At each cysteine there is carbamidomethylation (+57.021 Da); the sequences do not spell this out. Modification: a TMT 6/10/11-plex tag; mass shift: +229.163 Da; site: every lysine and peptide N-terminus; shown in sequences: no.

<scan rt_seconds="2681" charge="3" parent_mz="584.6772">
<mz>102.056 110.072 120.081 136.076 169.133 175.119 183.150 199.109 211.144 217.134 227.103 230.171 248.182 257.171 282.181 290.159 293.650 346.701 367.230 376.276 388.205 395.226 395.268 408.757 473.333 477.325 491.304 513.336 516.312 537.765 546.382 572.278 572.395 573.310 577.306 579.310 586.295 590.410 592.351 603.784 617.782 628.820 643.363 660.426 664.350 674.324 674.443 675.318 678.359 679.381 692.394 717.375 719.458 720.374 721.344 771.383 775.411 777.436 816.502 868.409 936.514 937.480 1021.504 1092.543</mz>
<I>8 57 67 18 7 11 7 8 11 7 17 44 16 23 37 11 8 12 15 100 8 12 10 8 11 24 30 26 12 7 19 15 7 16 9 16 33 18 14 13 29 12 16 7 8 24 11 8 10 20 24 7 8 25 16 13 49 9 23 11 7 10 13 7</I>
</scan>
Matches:
* HPDLPFPEITK	high, 99%
Chemical formula: C77[13C]8H132N16[15N]2O21; Theoretical neutral mass: 1751.0024 Da; Matched intensity: 40%; Bonds covered: 9 of 10; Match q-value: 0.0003; Protein's organism: Rattus norvegicus; Residues whose order the peaks leave open: P2-D3
Fragment matches: 102.056 [Imm-E]; 110.072 [Imm-H]; 120.081 [Imm-F]; 230.171 [intact tag]; 290.159 [b3^2]; 346.701 [b4^2]; 367.230 [b1]; 376.276 [y1]; 395.226 [b5^2]; 408.757 [y5^2]; 477.325 [y2]; 572.395 [y3-H2O]; 579.310 [b3]; 590.410 [y3]; 692.394 [b4]; 719.458 [y4]; 816.502 [y5]; 936.514 [b6]
Another precursor seems to contribute: EAYALCHCLPVLSTDK (4+, m/z 584.56): 491.304 [y2]; 592.351 [y3]; 664.350 [b4]; 679.381 [y4]; 777.436 [b5]

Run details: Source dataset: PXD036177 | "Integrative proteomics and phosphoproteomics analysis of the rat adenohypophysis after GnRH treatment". Organism(s): Rattus norvegicus. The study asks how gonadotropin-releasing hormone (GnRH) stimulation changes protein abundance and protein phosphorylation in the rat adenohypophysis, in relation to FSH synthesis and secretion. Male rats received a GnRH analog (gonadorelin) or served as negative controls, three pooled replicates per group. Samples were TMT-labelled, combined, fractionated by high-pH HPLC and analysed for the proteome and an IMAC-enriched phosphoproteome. The sample: material: adenohypophysis; multiplexed conditions: negative control and GnRH (gonadorelin) treated. Digestion enzyme: trypsin. Tandem mass spectra were obtained on Q Exactive HF by means of HCD fragmentation.